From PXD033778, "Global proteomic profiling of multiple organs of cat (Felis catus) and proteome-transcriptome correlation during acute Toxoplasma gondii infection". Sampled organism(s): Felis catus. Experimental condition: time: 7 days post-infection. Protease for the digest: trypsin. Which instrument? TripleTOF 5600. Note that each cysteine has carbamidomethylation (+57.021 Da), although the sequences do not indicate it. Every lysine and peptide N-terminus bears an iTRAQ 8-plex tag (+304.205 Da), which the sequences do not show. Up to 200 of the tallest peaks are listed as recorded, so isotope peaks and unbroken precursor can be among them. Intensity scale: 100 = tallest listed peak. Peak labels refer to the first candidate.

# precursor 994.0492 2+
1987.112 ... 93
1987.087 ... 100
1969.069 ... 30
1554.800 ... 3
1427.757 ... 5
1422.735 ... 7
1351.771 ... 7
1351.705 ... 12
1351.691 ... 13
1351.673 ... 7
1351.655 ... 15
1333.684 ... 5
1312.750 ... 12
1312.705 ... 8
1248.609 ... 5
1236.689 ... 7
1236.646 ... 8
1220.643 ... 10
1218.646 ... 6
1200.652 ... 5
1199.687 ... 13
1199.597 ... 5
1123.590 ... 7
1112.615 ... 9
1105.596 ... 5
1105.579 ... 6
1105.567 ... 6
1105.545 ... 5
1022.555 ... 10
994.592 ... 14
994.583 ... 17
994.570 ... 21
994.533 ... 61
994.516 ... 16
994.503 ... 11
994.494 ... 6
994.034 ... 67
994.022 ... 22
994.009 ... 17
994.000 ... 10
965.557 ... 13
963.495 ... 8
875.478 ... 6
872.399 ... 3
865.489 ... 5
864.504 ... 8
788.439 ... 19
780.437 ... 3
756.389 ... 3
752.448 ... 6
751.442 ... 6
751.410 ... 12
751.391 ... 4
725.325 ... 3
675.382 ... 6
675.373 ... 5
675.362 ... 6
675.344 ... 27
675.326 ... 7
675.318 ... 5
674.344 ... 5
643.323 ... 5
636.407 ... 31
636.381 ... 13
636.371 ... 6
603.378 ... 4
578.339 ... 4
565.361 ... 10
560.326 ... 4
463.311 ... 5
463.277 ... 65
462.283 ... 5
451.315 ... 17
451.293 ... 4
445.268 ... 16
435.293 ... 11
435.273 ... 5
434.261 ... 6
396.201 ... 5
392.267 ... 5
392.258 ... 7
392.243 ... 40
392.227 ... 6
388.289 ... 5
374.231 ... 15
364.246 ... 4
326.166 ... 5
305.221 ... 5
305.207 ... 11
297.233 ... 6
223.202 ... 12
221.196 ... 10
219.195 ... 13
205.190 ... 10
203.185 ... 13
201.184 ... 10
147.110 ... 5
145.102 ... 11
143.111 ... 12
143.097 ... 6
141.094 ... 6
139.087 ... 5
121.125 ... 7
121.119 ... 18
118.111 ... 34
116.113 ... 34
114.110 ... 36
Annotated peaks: 451.315 y1 +K, 565.361 y2 +N, 636.407 y3 +A, 751.410 y4 +D, 864.504 y5 +I, 965.557 y6 +T, 1112.615 y7 +F, 1312.750 y9 +IS, 1427.757 y10 +D, 392.243 b1 +S, 463.277 b2 +A, 560.326 b3 +P, 675.362 b4 +D, 788.439 b5 +I, 875.478 b6 +S, 1022.555 b7 +F, 1123.590 b8 +T, 1236.689 b9 +I, 1351.705 b10 +D, 1422.735 b11 +A, 445.268 b2-18, 1105.579 b8-18, 1218.646 b9-18, 1333.684 b10-18, 364.246 a1, 435.293 a2, 1987.087 parent, 114.110 reporter, 116.113 reporter, 118.111 reporter, 121.119 reporter
Peptide: SAPDISFTIDANK
P(correct): 99%
PTMs: only the fixed ones; Formula: C74[13C]14H143N21[15N]2O28; Error: -2.3 ppm; Source protein: ZZ-type domain-containing protein (DTNA, A0ABI7XIL1); Location: 485-497; Measured neutral mass: 1986.084 Da; Order not shown by the fragments: none